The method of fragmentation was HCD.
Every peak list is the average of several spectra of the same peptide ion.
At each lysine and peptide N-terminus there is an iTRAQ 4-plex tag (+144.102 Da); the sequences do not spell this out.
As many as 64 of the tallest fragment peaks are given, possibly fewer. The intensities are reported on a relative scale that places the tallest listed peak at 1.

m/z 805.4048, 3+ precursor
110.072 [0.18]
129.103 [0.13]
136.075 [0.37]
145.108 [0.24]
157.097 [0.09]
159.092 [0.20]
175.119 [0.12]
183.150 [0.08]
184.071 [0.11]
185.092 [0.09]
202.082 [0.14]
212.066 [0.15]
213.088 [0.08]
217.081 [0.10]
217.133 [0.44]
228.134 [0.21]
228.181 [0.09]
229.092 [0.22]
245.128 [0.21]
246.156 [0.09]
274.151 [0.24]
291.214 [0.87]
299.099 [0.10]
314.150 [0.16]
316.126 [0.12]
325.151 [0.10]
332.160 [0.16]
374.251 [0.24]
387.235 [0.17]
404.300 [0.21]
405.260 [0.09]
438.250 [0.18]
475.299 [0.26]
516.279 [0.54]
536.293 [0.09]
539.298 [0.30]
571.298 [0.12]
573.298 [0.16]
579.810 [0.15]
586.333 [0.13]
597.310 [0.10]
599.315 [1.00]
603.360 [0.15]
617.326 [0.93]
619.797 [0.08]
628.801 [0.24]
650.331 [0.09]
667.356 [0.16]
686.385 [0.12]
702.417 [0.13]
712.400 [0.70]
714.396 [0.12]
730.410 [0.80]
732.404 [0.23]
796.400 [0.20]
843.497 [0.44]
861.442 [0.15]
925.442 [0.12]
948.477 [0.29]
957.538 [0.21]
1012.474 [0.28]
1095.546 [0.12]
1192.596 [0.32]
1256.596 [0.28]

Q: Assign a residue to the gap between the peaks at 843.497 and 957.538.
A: Observed 114.041, residue mass 114.043, matched to asparagine (N).

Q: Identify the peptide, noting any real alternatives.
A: ELETILNNSPFSEEQTM(ox)K [99%]

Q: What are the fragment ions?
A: whole tag = 145.108 | internal SP-28 = 157.097 | internal NS-18 = 184.071 | internal SP = 185.092 | internal NS = 202.082 | internal SE = 217.081 | internal PF-28 = 217.133 | internal LN = 228.134 | internal NN = 229.092 | internal PF = 245.128 | a1 = 246.156 | b1 = 274.151 | y1 = 291.214 | internal SPF-18 = 314.150 | internal NNS = 316.126 | internal SPF = 332.160 | y2-64 = 374.251 | b2 = 387.235 | y2 = 438.250 | y3-64 = 475.299 | b3 = 516.279 | y3 = 539.298 | b4-18 = 599.315 | y4-64 = 603.360 | b4 = 617.326 | y9-18^2 = 619.797 | y9^2 = 628.801 | y4-17 = 650.331 | y4 = 667.356 | a5 = 702.417 | b5-18 = 712.400 | b5 = 730.410 | y5-64 = 732.404 | y5 = 796.400 | b6 = 843.497 | y6-64 = 861.442 | y6 = 925.442 | y7-64 = 948.477 | b7 = 957.538 | y7 = 1012.474 | y8-64 = 1095.546 | y9-64 = 1192.596 | y9 = 1256.596

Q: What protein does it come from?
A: High molecular weight rhoptry protein 2 (RhopH2, C0H571), residues 1010 to 1027.

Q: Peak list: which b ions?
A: b1, b2, b3, b4, b5, b6 and b7.

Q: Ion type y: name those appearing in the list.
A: y1, y2, y3, y4, y5, y6, y7 and y9.

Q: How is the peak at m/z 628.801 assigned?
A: The signal at m/z 628.801 corresponds to y9^2, namely the last 9 residues (PFSEEQTMK), charge 2+.